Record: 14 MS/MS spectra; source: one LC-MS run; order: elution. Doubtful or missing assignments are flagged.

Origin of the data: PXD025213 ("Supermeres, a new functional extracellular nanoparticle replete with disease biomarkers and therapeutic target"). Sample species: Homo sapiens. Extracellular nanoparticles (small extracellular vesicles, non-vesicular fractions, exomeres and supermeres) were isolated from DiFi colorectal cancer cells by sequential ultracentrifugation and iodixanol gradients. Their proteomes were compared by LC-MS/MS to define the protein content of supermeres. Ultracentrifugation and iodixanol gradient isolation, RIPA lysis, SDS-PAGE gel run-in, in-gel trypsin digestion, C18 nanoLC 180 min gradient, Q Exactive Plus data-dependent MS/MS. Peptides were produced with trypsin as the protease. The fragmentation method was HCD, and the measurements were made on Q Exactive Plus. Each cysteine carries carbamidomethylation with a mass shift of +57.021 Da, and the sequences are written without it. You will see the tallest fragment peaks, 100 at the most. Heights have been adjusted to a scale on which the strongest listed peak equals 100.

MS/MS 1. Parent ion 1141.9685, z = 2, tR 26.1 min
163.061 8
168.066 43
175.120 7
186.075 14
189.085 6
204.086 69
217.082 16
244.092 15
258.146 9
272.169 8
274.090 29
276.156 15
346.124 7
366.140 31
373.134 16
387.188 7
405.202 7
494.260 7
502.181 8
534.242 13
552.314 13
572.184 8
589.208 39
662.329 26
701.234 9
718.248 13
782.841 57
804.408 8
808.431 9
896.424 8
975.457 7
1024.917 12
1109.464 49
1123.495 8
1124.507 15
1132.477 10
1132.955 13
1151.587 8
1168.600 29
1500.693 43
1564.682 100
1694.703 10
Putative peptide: SEENEEPM[+15.9949]ETDQNAKEEEK at M+1 (99%)
PTMs: oxidation on M8; Share of listed intensity explained: 55%; Protein's organism: Homo sapiens
Peak identities: a2 (189.085), b2 (217.082), internal EN (244.092), y2-H2O (258.146), y2 (276.156), b3 (346.124), internal EEN (373.134), y3-H2O (387.188), y3 (405.202), y4 (534.242), b5-NH3 (572.184), b5 (589.208), y5 (662.329), b6-NH3 (701.234), b6 (718.248), y13²⁺ (782.841), y8 (975.457), y17-NH3²⁺ (1024.917), precursor-CH4SO²⁺ (1109.464), precursor-H2O²⁺ (1132.477), precursor-NH3²⁺ (1132.955), y13 (1564.682)

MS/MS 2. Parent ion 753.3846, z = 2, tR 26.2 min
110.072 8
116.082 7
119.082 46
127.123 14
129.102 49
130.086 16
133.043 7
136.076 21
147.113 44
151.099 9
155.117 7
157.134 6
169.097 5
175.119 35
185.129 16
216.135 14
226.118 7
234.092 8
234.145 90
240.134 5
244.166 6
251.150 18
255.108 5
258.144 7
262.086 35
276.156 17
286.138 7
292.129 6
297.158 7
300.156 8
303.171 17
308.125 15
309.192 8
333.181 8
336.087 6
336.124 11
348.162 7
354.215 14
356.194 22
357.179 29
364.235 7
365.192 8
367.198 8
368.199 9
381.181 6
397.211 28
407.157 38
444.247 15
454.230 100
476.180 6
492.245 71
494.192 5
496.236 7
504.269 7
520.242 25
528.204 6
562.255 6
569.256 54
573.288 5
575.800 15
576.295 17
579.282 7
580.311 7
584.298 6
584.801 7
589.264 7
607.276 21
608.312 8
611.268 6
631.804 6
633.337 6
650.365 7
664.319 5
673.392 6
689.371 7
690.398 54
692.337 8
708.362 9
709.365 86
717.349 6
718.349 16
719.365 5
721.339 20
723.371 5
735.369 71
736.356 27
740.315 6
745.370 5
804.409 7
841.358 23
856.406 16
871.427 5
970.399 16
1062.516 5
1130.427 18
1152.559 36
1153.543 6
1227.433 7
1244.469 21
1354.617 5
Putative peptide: no reliable match

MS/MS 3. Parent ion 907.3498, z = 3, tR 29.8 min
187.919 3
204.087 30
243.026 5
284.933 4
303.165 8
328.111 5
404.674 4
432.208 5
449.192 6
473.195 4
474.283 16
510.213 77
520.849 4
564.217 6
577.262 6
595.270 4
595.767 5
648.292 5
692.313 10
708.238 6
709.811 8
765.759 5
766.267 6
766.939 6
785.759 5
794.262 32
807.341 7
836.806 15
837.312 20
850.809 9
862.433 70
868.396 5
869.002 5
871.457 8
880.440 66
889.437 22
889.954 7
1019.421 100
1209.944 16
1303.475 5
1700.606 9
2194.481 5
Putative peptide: DGKGDACDHDDDNDGIPDDKDNCR at M+1 (90%)
PTMs: only the fixed ones; Share of listed intensity explained: 50%; Protein's organism: Homo sapiens
Peak identities: internal PDD (328.111), y3 (449.192), b5 (473.195), y8²⁺ (510.213), y4 (564.217), y10²⁺ (595.270), y10²⁺+i (595.767), y5 (692.313), b13²⁺ (708.238), y12²⁺ (709.811), b14²⁺ (765.759), b14²⁺+i (766.267), b15-NH3²⁺ (785.759), b15²⁺ (794.262), y6 (807.341), b16²⁺ (850.809), y8 (1019.421), y21²⁺ (1209.944), b16 (1700.606)

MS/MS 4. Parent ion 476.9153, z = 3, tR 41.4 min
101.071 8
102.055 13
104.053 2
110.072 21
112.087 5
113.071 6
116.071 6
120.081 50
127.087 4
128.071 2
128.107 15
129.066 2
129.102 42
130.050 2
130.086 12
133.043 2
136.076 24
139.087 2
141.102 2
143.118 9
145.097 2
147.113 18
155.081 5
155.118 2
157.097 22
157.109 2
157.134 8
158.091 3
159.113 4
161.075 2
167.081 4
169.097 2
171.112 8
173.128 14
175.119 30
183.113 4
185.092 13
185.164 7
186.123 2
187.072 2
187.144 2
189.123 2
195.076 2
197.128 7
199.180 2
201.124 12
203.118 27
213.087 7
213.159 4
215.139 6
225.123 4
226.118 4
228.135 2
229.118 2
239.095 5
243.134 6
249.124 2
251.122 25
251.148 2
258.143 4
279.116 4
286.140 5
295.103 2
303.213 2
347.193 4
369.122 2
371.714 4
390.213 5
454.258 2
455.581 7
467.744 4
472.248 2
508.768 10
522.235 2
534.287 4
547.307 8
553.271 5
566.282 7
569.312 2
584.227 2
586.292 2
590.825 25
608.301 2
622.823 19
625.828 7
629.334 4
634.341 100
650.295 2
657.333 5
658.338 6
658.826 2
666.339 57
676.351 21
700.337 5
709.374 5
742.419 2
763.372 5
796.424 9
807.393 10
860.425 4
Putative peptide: PSLDRPIQAM[+15.9949]ER (99%)
PTMs: oxidation on M10; Share of listed intensity explained: 40%; Protein's organism: Homo sapiens
Peak identities: imm Q (101.071), imm E (102.055), imm M (104.053), imm R-NH3 (112.087), a2 (157.097), y1-H2O (157.109), y1-NH3 (158.091), b2-H2O (167.081), y1 (175.119), b2 (185.092), b8²⁺ (454.258), precursor-CH4SO³⁺ (455.581), internal SLDR (472.248), y8²⁺ (508.768), y4 (522.235), y9-CH4SO²⁺ (534.287), y9²⁺ (566.282), y5-CH4SO (586.292), y10-CH4SO²⁺ (590.825), y10²⁺ (622.823), y11-CH4SO²⁺ (634.341), y5 (650.295), y11-H2O²⁺ (657.333), y11²⁺ (666.339), y6 (763.372), y7 (860.425)

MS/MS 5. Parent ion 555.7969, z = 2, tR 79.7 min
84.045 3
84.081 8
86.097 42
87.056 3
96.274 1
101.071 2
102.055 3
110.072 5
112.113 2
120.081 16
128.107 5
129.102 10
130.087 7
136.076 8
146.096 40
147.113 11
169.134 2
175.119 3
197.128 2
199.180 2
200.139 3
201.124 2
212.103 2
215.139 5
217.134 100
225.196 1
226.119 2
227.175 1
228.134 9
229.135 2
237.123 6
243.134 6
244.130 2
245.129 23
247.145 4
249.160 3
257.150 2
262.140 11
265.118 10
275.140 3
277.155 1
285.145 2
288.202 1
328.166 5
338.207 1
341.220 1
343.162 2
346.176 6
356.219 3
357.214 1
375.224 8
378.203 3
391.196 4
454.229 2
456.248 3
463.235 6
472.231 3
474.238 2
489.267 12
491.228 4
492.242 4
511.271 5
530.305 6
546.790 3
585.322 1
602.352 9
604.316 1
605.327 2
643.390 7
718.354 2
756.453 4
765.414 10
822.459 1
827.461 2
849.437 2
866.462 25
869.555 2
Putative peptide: [+26.0157]-AFTYINLDK (85%)
PTMs: an acetaldehyde adduct on the N-terminus; Share of listed intensity explained: 72%; Protein's organism: Homo sapiens
Peak identities: imm K-NH3 (84.081), imm L/I (86.097), imm N (87.056), imm F (120.081), y1-H2O (129.102), y1-NH3 (130.087), imm Y (136.076), y1 (147.113), internal IN-CO (200.139), a2 (217.134), internal IN (228.134), internal TY-CO (237.123), y2-H2O (244.130), b2 (245.129), internal YI-CO (249.160), y2 (262.140), internal TY (265.118), internal YI (277.155), b3-H2O (328.166), internal INL (341.220), internal NLD (343.162), b3 (346.176), y3-H2O (357.214), y3 (375.224), internal TYI (378.203), internal YIN (391.196), internal INLD (456.248), y4 (489.267), b4-H2O (491.228), internal TYIN (492.242), precursor-H2O²⁺ (546.790), y5-NH3 (585.322), y5 (602.352), b5-H2O (604.316), b6-H2O (718.354), y6 (765.414), y7 (866.462)

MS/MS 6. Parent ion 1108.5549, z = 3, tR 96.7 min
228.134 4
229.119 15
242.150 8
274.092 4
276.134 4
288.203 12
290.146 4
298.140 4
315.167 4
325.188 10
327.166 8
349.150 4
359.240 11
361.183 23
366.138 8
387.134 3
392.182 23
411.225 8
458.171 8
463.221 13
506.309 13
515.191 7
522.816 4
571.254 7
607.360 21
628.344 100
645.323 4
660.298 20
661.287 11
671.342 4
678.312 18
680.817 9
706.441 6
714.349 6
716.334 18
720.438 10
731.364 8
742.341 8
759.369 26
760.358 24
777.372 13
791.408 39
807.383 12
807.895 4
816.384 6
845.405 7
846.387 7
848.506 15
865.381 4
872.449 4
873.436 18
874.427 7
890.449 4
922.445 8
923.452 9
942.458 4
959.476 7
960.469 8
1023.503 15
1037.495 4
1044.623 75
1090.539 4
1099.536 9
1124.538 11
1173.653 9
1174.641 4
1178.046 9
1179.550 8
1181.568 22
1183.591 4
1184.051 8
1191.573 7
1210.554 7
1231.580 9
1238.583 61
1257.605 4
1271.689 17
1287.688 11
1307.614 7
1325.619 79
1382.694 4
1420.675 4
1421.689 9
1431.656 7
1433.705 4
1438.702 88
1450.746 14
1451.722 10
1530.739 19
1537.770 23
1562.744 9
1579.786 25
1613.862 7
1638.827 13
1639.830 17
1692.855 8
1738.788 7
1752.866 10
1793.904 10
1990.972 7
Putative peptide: LSQTSNVDKEEEAVTIEM[+31.9898]NEPVQLTFALR (90%)
PTMs: dioxidation on M18; Share of listed intensity explained: 37%; Protein's organism: Homo sapiens
Peak identities: y2 (288.203), internal PVQ (325.188), y3 (359.240), y4 (506.309), y9²⁺ (522.816), y5 (607.360), b12²⁺ (680.817), b13²⁺ (716.334), y6 (720.438), b15-H2O²⁺ (807.383), b15²⁺ (816.384), b8 (845.405), y7 (848.506), y9 (1044.623), y10 (1173.653), b11 (1231.580), b22²⁺ (1238.583), y11 (1287.688), b13 (1431.656), y12-NH3 (1433.705), y25-H2O²⁺ (1438.702), y12 (1450.746), b14 (1530.739), y13-NH3 (1562.744), y13 (1579.786), y14 (1692.855), y15 (1793.904)

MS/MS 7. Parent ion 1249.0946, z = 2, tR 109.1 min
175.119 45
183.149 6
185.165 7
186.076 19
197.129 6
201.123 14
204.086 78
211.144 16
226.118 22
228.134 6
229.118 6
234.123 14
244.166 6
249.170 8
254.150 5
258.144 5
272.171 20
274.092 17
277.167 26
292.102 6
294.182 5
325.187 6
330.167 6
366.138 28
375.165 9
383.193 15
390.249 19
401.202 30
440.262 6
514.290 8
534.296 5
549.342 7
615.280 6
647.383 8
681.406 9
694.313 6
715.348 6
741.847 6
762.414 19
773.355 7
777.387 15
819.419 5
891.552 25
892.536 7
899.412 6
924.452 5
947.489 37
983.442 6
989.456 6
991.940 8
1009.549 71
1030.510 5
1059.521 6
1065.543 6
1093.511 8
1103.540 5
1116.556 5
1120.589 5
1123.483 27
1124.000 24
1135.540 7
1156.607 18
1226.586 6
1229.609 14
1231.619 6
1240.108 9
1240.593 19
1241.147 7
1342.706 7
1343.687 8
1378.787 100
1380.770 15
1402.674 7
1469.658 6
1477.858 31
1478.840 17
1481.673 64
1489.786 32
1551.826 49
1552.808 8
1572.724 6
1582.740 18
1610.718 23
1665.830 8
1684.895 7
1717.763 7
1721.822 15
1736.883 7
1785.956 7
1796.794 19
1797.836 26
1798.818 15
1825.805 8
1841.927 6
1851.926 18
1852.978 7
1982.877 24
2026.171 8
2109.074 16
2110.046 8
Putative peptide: IDTAIWWEPTGHTFFFQEDR at M+1 (90%)
PTMs: none; Share of listed intensity explained: 18%; Protein's organism: Homo sapiens
Peak identities: y1 (175.119), a2 (201.123), b2 (229.118), b3 (330.167), b4-H2O (383.193), b4 (401.202), b5 (514.290), y5 (694.313), y15²⁺ (991.940), y12 (1481.673), y13 (1610.718), y14 (1796.794), y15 (1982.877)

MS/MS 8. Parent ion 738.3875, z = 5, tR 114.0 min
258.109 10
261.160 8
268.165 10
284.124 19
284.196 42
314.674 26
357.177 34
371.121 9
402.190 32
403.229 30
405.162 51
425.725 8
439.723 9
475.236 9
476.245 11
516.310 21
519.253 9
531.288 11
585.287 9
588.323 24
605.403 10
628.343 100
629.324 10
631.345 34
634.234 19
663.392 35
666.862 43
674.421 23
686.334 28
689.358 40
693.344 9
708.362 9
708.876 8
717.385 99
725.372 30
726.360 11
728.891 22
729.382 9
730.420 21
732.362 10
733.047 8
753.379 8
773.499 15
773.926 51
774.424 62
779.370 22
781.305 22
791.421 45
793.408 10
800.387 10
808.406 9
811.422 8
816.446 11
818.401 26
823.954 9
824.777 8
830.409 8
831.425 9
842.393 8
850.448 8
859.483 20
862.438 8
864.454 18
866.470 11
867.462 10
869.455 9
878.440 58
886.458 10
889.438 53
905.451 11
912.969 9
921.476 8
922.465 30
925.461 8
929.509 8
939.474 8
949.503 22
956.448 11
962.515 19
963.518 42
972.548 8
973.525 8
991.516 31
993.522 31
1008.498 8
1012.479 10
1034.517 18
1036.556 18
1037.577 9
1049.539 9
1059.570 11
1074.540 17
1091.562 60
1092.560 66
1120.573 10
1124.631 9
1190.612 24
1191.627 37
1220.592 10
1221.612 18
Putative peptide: LDQVEQELNELRETEGGTVLTATTSELEAINKR at M+1 (80%) / LDQVEQELN[+0.9840]ELRETEGGTVLTATTSELEAINKR (10%)
Protein's organism: Homo sapiens
Peak identities under the best match: b3 (357.177), b5 (585.287), y11²⁺ (631.345), y12²⁺ (666.862), y13-NH3²⁺ (708.876), y13²⁺ (717.385), b12-H2O²⁺ (725.372), y6 (730.420), y14²⁺ (773.926), y14²⁺+i (774.424), b7 (842.393), y8 (972.548), b18-H2O²⁺ (1012.479), y9 (1059.570)

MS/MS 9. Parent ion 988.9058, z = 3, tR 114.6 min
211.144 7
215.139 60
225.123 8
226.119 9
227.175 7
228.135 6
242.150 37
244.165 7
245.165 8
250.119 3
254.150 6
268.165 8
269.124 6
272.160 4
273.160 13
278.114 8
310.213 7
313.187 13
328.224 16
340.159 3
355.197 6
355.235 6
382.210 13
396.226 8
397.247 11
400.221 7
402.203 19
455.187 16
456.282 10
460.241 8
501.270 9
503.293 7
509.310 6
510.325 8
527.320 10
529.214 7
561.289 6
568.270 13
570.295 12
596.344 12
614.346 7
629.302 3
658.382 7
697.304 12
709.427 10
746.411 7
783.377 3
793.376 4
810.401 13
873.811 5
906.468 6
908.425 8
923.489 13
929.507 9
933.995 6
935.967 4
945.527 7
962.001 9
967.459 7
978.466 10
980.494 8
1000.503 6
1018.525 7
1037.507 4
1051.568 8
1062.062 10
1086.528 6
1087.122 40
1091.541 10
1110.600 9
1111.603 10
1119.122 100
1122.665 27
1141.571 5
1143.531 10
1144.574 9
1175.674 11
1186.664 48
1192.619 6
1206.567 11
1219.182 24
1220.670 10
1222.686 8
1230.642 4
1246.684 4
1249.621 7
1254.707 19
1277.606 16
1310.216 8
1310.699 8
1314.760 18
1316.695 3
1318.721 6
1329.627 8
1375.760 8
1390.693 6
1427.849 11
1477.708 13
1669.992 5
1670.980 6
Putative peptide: TILQASLPQNDIEILKPVNM[+15.9949]LLSIQR at M+1 (90%)
PTMs: oxidation on M20; Share of listed intensity explained: 49%; Protein's organism: Homo sapiens
Peak identities: b2 (215.139), internal ASL-H2O (254.150), internal ASL (272.160), b3-H2O (310.213), internal LQA (313.187), b3 (328.224), internal ILQ (355.235), internal LQAS (400.221), internal PQND (455.187), b4 (456.282), y4 (503.293), b5-H2O (509.310), b5 (527.320), internal PQNDI (568.270), b6-H2O (596.344), b6 (614.346), b7-H2O (709.427), y19-CH4SO²⁺ (1087.122), y19-NH3²⁺ (1110.600), y19²⁺ (1119.122), y10-CH4SO (1122.665), y20²⁺ (1175.674), y10 (1186.664), y21²⁺ (1219.182), b22-NH3²⁺ (1222.686), y22²⁺ (1254.707), y23-NH3²⁺ (1310.216), y11 (1314.760), y23²⁺ (1318.721), y12 (1427.849), y14 (1669.992)

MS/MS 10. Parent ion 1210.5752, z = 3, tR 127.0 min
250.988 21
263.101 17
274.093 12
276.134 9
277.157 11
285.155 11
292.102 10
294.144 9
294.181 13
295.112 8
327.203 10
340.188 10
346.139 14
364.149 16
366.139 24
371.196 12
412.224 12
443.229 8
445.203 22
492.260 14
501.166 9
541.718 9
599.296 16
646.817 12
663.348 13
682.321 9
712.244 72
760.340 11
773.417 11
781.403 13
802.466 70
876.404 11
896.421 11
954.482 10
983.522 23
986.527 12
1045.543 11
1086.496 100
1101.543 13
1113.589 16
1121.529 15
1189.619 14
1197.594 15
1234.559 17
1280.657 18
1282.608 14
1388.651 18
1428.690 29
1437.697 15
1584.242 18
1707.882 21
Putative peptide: FDTVEDFWALYNHIQLSSNLM[+15.9949]PGCDYSLFK at M+3 (50%) / FDTVEDFWALYNHIQLSSN[+0.9840]LM[+15.9949]PGCDYSLFK at M+2 (5%)
Peak identities under the best match: b2 (263.101), y2-NH3 (277.157), y2 (294.181), b3-H2O (346.139), b3 (364.149), b4-H2O (445.203), b14²⁺ (876.404), y9 (1086.496), y11-CH4SO (1282.608)

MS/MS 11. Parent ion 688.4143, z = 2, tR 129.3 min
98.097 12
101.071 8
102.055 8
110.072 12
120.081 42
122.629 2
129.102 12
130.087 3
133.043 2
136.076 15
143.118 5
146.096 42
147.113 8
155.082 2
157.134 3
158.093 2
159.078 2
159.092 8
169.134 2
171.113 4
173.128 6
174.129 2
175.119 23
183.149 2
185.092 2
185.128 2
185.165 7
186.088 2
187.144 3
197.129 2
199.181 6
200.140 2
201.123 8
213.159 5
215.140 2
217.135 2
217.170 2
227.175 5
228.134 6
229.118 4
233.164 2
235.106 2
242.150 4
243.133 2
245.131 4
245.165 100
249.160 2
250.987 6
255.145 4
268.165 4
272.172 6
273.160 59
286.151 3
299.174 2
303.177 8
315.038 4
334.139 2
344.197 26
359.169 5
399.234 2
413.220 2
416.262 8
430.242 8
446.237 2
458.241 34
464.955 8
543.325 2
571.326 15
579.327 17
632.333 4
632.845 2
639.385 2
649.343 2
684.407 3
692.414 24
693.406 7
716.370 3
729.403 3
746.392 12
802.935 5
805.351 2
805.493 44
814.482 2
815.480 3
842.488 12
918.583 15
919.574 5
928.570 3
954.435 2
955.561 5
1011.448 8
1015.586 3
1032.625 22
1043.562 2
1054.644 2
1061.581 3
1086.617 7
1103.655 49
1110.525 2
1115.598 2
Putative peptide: [+26.0157]-VFANILLYIQR (85%)
PTMs: an acetaldehyde adduct on the N-terminus; Share of listed intensity explained: 64%; Protein's organism: Homo sapiens
Peak identities: a1 (98.097), imm Q (101.071), imm F (120.081), imm Y (136.076), y1-NH3 (158.093), y1 (175.119), internal AN (186.088), internal IL-CO (199.181), internal NI-CO (200.140), internal IL (227.175), internal NI (228.134), internal IQ (242.150), a2 (245.165), b2 (273.160), y2-NH3 (286.151), y2 (303.177), b3 (344.197), y3-NH3 (399.234), y3 (416.262), a4 (430.242), internal FANI (446.237), b4 (458.241), a5 (543.325), b5 (571.326), y4 (579.327), b6 (684.407), y5 (692.414), y6 (805.493), y7 (918.583), y8-NH3 (1015.586), y8 (1032.625), y9 (1103.655)

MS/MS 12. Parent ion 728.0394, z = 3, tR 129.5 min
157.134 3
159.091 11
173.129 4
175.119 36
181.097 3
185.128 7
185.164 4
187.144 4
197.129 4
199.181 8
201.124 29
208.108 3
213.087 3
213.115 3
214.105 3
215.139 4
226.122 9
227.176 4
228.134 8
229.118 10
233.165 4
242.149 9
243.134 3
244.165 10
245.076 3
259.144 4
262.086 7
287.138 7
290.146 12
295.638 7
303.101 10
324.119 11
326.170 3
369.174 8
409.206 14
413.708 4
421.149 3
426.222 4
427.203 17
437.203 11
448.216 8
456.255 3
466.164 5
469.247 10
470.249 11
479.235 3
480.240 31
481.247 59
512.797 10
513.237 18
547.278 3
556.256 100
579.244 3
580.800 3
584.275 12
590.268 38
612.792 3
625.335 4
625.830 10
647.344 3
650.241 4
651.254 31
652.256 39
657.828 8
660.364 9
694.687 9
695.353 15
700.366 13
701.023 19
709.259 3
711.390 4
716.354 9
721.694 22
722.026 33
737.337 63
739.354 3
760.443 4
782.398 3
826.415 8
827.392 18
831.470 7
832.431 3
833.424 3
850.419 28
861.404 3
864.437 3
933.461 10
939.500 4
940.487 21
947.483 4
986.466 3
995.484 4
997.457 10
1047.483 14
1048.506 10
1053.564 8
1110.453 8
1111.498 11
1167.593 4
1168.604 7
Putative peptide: QPDLFKDIINM[+15.9949]LFYHDR at M+1 (99%)
PTMs: oxidation on M11; Share of listed intensity explained: 56%; Protein's organism: Homo sapiens
Peak identities: y1 (175.119), internal II-CO (199.181), internal DL-CO (201.124), b2-H2O (208.108), internal PD (213.087), y3²⁺ (214.105), b2 (226.122), internal II (227.176), internal IN (228.134), internal DL (229.118), internal NM[+15.9949] (262.086), y2 (290.146), y4²⁺ (295.638), b3-NH3 (324.119), internal PDL (326.170), y5²⁺ (369.174), b7-H2O²⁺ (413.708), y3 (427.203), b4-NH3 (437.203), b8-H2O²⁺ (470.249), y8²⁺ (556.256), y9-CH4SO²⁺ (580.800), b5-NH3 (584.275), y4 (590.268), y9²⁺ (612.792), b11-NH3²⁺ (657.828), b6-H2O (711.390), precursor-H2O³⁺ (721.694), precursor-NH3³⁺ (722.026), y5 (737.337), b7-H2O (826.415), b7-NH3 (827.392), y13-CH4SO²⁺ (832.431), y6 (850.419), y13²⁺ (864.437), y7-CH4SO (933.461), b8-H2O (939.500), b8-NH3 (940.487), b16-NH3²⁺ (995.484), y7 (997.457), b9-NH3 (1053.564), y8 (1111.498), b10-NH3 (1167.593), b10-NH3+i (1168.604)

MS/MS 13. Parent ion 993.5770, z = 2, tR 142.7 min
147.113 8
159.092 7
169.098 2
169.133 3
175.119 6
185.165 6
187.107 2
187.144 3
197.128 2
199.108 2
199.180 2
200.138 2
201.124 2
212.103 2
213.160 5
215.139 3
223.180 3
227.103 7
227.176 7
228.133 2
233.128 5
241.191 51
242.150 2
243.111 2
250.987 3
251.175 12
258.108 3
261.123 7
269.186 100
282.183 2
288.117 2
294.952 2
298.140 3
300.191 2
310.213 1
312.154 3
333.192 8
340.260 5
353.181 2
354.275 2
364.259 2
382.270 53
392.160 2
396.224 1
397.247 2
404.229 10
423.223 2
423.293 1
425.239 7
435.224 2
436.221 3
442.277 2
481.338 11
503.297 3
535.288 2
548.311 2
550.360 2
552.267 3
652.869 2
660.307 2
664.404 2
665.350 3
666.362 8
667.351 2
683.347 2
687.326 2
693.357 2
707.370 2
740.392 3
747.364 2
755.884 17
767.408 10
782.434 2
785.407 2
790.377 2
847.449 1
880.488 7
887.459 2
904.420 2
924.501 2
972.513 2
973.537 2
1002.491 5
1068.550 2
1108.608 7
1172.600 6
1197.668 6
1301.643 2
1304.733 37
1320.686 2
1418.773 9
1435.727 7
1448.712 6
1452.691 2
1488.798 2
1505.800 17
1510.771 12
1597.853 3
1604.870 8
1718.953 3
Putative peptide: [+42.0106]-LLIVSNPVDILTYVAWK (90%)
PTMs: acetylation on the N-terminus; Share of listed intensity explained: 69%
Peak identities: y1 (147.113), imm W (159.092), internal VS-H2O (169.098), internal PV-CO (169.133), internal IV-CO (185.165), internal VS (187.107), internal LT-CO (187.144), internal PV (197.128), internal LI-CO (199.180), internal NP (212.103), internal IV (213.160), internal LT (215.139), internal LI (227.176), a2 (241.191), b2-H2O (251.175), b2 (269.186), internal IVS-H2O (282.183), internal IVS (300.191), internal PVD (312.154), y2 (333.192), a3 (354.275), b3-H2O (364.259), b3 (382.270), y3 (404.229), internal PVDI (425.239), internal TYVA (435.224), b4 (481.338), y4 (503.297), b5-H2O (550.360), y11²⁺ (652.869), b6-H2O (664.404), y5 (666.362), y6 (767.408), y7 (880.488), y9 (1108.608), y11 (1304.733), y12 (1418.773), y13 (1505.800), y14 (1604.870)

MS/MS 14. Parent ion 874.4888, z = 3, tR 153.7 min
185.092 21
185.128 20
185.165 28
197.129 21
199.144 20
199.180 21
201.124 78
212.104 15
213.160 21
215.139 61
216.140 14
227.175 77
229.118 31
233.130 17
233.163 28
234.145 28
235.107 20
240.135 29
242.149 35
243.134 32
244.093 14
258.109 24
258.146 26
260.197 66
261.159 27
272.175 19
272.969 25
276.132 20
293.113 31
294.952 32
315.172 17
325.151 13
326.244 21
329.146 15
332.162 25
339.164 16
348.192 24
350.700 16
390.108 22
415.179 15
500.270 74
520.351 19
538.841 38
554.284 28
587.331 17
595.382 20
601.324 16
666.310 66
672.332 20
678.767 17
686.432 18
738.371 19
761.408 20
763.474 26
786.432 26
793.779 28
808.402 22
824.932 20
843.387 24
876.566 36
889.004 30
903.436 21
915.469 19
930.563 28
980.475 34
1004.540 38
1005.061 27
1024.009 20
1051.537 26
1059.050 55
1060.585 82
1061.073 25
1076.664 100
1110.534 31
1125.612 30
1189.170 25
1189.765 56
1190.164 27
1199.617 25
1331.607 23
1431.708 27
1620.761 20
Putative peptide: IEKELETVCNDVLSLLDKFLIK at M+2 (90%)
PTMs: only the fixed ones; Share of listed intensity explained: 33%; Protein's organism: Homo sapiens
Peak identities: a2 (215.139), b2 (243.134), y2 (260.197), internal NDV (329.146), internal CND (390.108), b4 (500.270), y4 (520.351), y9²⁺ (538.841), y10²⁺ (595.382), b11²⁺ (666.310), y6 (763.474), y7 (876.566), y15²⁺ (889.004), y18²⁺ (1060.585), y9 (1076.664), y20²⁺ (1189.170), y10 (1189.765), b11 (1331.607)